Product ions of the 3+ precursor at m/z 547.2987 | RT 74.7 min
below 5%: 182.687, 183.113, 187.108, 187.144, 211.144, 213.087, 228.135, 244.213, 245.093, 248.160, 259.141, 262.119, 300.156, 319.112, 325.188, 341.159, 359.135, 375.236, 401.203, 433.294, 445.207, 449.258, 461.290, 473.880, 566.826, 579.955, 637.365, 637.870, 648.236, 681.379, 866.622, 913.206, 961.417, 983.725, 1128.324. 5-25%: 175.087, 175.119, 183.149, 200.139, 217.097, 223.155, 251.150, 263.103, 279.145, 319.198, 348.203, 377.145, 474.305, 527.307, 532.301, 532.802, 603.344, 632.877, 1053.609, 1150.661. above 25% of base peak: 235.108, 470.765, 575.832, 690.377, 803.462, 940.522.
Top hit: DFNIPIHLSEVVTR
Certainty: 99%
Modifications: none; Precursor mass error: +0.8 ppm; Intensity explained: 79%; Cleavages seen: 11 of 13; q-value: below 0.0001; Protein match: NAD(FAD)-dependent dehydrogenase, putative (EHI_099700, C4M6H3); Residues: 721-734; Neutral mass: 1638.874 Da; Order taken from the database: D1-F2, V12-T13
Peak annotations:
y1 175.119
y3 375.236
y4 474.305
y5 603.344
y6 690.377
y7 803.462
y8 940.522
y8++ 470.765
y9 1053.609
y9++ 527.307
y10 1150.661
y10++ 575.832
b2 263.103
b3 377.145
y2-NH3 259.141
y10-H2O++ 566.826
b2-H2O 245.093
b3-H2O 359.135
a2 235.108
int. IP-CO 183.149
int. NI-CO 200.139
int. IP 211.144
int. IH-CO 223.155
int. NI 228.135
int. IH 251.150
int. FN 262.119
int. NIP 325.188
int. PIH 348.203
int. IPIH 461.290

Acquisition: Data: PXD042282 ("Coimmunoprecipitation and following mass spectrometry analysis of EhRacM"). The analysed material came from Entamoeba histolytica HM-1:IMSS. Sample details: strain: HM-1:IMSS; material: trophozoites; genotype: HA-EhRacM overexpression; treatment: DSP crosslinking; medium: BIS medium; extract: anti-HA co-immunoprecipitation eluate. Proteins were subjected to digestion with trypsin. Mass spectrometer: Orbitrap Fusion Lumos.